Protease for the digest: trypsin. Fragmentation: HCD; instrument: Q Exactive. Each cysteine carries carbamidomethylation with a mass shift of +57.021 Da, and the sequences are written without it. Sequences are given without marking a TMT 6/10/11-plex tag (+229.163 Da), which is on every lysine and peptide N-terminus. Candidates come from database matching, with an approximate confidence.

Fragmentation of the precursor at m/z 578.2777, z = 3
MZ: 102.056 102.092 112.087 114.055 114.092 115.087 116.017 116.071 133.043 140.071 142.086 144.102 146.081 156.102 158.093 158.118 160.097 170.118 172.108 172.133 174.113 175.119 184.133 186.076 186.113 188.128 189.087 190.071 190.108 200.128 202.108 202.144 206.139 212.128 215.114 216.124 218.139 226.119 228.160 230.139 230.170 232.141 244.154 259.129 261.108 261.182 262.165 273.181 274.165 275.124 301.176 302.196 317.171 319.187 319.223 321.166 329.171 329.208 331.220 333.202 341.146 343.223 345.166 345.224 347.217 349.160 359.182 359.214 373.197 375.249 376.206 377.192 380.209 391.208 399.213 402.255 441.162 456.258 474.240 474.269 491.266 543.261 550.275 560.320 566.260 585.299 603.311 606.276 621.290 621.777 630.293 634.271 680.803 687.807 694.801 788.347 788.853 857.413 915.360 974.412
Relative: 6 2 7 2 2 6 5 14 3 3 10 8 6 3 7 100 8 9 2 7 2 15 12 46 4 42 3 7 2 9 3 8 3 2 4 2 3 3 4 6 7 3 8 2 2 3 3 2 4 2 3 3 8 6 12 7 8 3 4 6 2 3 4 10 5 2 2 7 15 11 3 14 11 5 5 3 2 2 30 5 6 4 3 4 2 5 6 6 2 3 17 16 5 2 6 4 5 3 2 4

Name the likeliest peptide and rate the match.
EDCPQDREELGR (0.99)

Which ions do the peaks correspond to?
| m/z | ion |
|---|---|
| 474.240 | b2 |
| 630.293 | y10^2 |
| 634.271 | b3 |
| 175.119 | y1 |
| 380.209 | y6^2 |
| 345.224 | y3 |
| 158.093 | y1-NH3 |
| 230.170 | tag ion |
| 359.214 | b1 |
| 112.087 | Imm-R-NH3 |
| 606.276 | a3 |
| 603.311 | y5 |
| 102.056 | Imm-E |
| 694.801 | b9^2 |
| 474.269 | y4 |
| 585.299 | y5-H2O |
| 974.412 | b6 |
| 331.220 | a1 |
| 215.114 | y2-NH3 |
| 857.413 | y7-NH3 |
| 133.043 | Imm-C(cam) |
| 550.275 | y9^2 |
| 232.141 | y2 |
| 687.807 | y11^2 |
| 456.258 | y4-H2O |
| 341.146 | int(PQD) |
| 621.290 | y10-H2O^2 |

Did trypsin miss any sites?
Yes, 1: after R7.

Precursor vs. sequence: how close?
The deviation from the calculated m/z of 578.2756 is +3.7 ppm.